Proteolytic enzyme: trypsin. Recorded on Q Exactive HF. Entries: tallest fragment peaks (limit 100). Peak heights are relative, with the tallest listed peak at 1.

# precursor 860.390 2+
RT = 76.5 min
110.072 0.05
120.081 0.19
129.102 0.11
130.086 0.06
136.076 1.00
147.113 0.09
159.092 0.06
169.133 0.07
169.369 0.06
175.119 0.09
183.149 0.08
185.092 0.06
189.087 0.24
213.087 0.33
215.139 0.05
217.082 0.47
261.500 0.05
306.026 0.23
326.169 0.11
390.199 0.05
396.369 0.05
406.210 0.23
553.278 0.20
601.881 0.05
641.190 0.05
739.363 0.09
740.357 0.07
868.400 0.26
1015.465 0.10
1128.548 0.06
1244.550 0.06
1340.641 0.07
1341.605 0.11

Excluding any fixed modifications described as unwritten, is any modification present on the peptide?
Yes, the peptide is modified: carbamidomethylation on C11.

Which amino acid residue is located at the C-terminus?
K, that is, lysine.

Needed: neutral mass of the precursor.
With 1.00728 as the proton mass, (m/z − 1.00728) × 2 = 1718.765 Da.

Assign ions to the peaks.
120.081 [Imm-F] | 129.102 [y1-H2O] | 130.086 [y1-NH3] | 136.076 [Imm-Y] | 147.113 [y1] | 159.092 [Imm-W] | 185.092 [int PD-CO] | 189.087 [a2] | 213.087 [int PD] | 217.082 [b2] | 326.169 [int PDL] | 390.199 [int LFE] | 406.210 [y3] | 553.278 [y4] | 739.363 [y5] | 868.400 [y6] | 1015.465 [y7] | 1128.548 [y8] | 1340.641 [y10]

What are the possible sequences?
- SEYPDLFEWFC[Carbamidomethyl]VK, 99%

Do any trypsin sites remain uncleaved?
Zero missed sites.

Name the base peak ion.
m/z: 136.076 | Ion: Imm-Y | Description: the immonium ion of tyrosine

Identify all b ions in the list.
b2.